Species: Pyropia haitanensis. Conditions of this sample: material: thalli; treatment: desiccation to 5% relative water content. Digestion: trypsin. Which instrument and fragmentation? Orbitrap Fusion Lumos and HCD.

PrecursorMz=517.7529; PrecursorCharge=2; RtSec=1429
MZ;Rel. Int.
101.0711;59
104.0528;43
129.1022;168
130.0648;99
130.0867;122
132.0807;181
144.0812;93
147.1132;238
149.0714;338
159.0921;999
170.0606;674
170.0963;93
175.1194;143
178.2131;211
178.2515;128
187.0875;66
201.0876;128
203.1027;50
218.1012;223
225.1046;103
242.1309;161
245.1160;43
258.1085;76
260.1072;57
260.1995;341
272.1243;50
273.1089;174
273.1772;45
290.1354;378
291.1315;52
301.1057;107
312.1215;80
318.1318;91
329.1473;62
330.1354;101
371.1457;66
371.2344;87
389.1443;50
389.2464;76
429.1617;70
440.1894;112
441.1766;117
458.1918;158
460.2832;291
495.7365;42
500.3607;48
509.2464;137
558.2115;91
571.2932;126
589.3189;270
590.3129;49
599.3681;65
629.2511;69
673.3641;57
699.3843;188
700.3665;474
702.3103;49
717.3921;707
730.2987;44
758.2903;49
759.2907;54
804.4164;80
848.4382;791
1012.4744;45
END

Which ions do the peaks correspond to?
ion	m/z
imm Q	101.0711
imm M	104.0528
y(1)-NH3	130.0867
y(1)	147.1132
imm W	159.0921
y(2)	260.1995
a(2)	290.1354
internal EAE-H2O	312.1215
b(2)	318.1318
internal QEA	329.1473
internal EAE	330.1354
y(3)-H2O	371.2344
y(3)	389.2464
b(3)-NH3	429.1617
internal QEAE	458.1918
y(4)	460.2832
precursor-NH3 2+	509.2464
b(4)-NH3	558.2115
y(5)	589.3189
b(5)-NH3	629.2511
y(6)-H2O	699.3843
y(6)-NH3	700.3665
y(6)	717.3921
b(6)-NH3	758.2903
y(7)	848.4382

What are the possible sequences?
WMQEAEIK
Assignment confidence: firm, 99%

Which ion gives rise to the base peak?
At m/z 159.0921: imm W, corresponding to the immonium ion of tryptophan.

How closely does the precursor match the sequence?
Since the calculated m/z is 517.7524, the error works out to +0.9 ppm.